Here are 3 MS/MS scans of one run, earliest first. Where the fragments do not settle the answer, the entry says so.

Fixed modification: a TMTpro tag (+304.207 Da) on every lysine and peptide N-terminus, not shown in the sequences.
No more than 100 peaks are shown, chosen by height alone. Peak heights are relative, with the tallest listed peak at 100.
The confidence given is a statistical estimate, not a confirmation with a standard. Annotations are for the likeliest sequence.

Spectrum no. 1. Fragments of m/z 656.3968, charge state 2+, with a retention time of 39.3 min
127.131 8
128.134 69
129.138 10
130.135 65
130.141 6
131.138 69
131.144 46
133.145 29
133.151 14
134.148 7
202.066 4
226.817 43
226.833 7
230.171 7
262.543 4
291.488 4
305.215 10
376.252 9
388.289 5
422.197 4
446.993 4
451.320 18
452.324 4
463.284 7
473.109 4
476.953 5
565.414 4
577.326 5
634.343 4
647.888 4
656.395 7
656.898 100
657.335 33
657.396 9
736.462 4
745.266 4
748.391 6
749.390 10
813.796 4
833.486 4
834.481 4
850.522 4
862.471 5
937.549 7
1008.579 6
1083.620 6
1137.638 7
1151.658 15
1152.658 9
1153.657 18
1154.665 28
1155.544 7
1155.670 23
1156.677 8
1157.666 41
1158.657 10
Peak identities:
| m/z | ion |
|---|---|
| 451.32 | y1 |
| 376.25 | b1 |
| 463.28 | b2 |
| 577.33 | b3 |
| 634.34 | b4 |
| 748.39 | b5 |
| 647.89 | p-NH3++ |
| 656.40 | p++ |
| 305.22 | intact tag |
| 127.13 | reporter |
| 128.13 | reporter |
| 129.14 | reporter |
| 130.14 | reporter |
| 130.14 | reporter |
| 131.14 | reporter |
| 131.14 | reporter |
| 133.15 | reporter |
| 133.15 | reporter |
| 134.15 | reporter |
| 452.32 | y1 13C |
Leading candidate: ASNGNLK (confidence 85%)
Theoretical neutral mass: 1310.7803 Da
Bond coverage: 6 of 6
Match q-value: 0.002

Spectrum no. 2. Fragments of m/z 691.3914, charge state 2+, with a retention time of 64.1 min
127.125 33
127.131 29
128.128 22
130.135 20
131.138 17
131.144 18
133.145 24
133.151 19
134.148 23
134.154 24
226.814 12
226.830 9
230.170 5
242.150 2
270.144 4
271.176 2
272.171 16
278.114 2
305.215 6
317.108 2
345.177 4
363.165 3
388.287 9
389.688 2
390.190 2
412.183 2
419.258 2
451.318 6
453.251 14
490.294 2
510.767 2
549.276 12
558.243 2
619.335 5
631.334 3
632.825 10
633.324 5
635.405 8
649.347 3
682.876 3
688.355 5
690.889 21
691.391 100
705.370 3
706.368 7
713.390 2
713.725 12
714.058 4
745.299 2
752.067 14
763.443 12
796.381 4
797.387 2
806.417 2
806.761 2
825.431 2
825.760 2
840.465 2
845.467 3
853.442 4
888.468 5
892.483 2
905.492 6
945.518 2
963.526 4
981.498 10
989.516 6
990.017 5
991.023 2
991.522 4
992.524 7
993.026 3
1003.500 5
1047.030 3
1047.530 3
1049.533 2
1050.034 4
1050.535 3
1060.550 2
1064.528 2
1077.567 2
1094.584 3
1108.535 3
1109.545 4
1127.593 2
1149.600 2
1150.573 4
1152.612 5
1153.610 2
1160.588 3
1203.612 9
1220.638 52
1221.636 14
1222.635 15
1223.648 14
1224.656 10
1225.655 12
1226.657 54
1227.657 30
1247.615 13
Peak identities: no ion series assigned
Leading candidate: unidentified

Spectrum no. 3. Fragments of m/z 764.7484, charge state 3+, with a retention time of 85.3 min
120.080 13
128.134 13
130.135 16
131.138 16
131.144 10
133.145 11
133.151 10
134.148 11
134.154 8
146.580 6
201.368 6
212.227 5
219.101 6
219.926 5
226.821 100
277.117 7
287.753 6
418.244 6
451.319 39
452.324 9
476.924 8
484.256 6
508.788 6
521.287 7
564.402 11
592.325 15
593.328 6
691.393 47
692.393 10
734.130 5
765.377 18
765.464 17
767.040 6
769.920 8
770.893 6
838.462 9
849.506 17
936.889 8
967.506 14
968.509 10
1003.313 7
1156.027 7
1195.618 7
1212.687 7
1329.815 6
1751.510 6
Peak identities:
| m/z | ion |
|---|---|
| 451.32 | y1 |
| 564.40 | y2 |
| 849.51 | y5 |
| 521.29 | b2 |
| 592.33 | b3 |
| 691.39 | b4 |
| 838.46 | b5 |
| 967.51 | b6 |
| 1195.62 | b8 |
| 277.12 | internal FE |
| 120.08 | immonium F |
| 128.13 | reporter |
| 130.14 | reporter |
| 131.14 | reporter |
| 131.14 | reporter |
| 133.15 | reporter |
| 133.15 | reporter |
| 134.15 | reporter |
| 134.15 | reporter |
| 452.32 | y1 13C |
| 593.33 | b3 13C |
| 692.39 | b4 13C |
| 968.51 | b6 13C |
Leading candidate: TDAVFELDFTGNNLK (confidence 99%)
Theoretical neutral mass: 2291.2295 Da
Bond coverage: 9 of 14
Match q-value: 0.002

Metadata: Digestion enzyme: trypsin. The data come from Orbitrap Fusion Lumos.